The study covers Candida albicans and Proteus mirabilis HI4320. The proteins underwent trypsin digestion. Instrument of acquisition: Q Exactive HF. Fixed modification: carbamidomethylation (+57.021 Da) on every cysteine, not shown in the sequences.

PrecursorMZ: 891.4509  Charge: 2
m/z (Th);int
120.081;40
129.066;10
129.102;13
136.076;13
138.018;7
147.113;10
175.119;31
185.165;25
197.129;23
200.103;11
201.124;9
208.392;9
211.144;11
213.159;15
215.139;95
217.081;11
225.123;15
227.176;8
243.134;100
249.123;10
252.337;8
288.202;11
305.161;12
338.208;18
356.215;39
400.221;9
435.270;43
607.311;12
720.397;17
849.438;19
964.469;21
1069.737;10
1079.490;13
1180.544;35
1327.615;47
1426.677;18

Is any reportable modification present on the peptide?
No modifications to list.

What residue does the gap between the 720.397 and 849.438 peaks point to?
The gap equals 129.041 and corresponds to glutamate (E), which has a residue mass of 129.043.

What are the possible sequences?
EILVFTDDEIGDIFR
Certainty: 99%
Not ruled out: none in contention

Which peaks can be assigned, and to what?
immonium F = 120.081; y1 = 175.119; internal LV-CO = 185.165; internal LV = 213.159; a2 = 215.139; internal TD = 217.081; b2-H2O = 225.123; internal IL = 227.176; b2 = 243.134; internal FT = 249.123; y2-NH3 = 305.161; b3-H2O = 338.208; b3 = 356.215; y3 = 435.270; y5 = 607.311; y6 = 720.397; y7 = 849.438; y8 = 964.469; y9 = 1079.490; y10 = 1180.544; y11 = 1327.615; y12 = 1426.677

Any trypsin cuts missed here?
Count: 0.

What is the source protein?
Methyl-accepting chemotaxis protein (PMI1665, B4EYQ0, Proteus mirabilis), residues 241 to 255.

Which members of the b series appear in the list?
b2 and b3.